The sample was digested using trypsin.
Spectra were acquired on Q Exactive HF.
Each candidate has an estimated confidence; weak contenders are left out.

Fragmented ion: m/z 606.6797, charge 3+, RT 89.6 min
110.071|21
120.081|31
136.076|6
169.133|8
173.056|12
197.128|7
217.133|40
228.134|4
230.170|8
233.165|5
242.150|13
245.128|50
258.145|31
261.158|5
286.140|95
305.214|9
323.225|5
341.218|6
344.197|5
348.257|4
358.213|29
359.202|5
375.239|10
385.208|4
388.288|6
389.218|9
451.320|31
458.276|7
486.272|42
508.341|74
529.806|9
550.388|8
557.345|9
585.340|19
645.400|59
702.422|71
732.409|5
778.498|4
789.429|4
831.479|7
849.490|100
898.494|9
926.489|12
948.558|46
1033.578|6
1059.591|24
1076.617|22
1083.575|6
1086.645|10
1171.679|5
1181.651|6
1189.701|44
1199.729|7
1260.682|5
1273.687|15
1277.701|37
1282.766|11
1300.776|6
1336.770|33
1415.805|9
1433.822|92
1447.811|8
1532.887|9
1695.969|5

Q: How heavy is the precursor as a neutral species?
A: By the relation M = (m/z − 1.00728) × 3, M is 1817.017 Da.

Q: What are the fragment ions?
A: 451.320 [y1], 508.341 [y2], 645.400 [y3], 702.422 [y4], 849.490 [y5], 948.558 [y6], 1076.617 [y7], 1189.701 [y8], 1336.770 [y9], 1433.822 [y10], 1532.887 [y11], 173.056 [b2], 286.140 [b3], 385.208 [b4], 1059.591 [y7-NH3], 258.145 [a3], 169.133 [internal VP-CO], 197.128 [internal VP], 217.133 [internal PF-CO], 228.134 [internal QV], 233.165 [internal FL-CO], 242.150 [internal LQ], 245.128 [internal PF], 261.158 [internal FL], 341.218 [internal LQV], 344.197 [internal VPF], 358.213 [internal PFL], 389.218 [internal FLQ], 486.272 [internal PFLQ], 585.340 [internal PFLQV], 732.409 [internal PFLQVF], 110.071 [immonium H], 120.081 [immonium F], 305.214 [tag ion]

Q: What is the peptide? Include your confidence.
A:
1) DGIVPFLQVFGHGK[TMTpro] [high, 99%]

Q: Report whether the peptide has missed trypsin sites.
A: None were missed.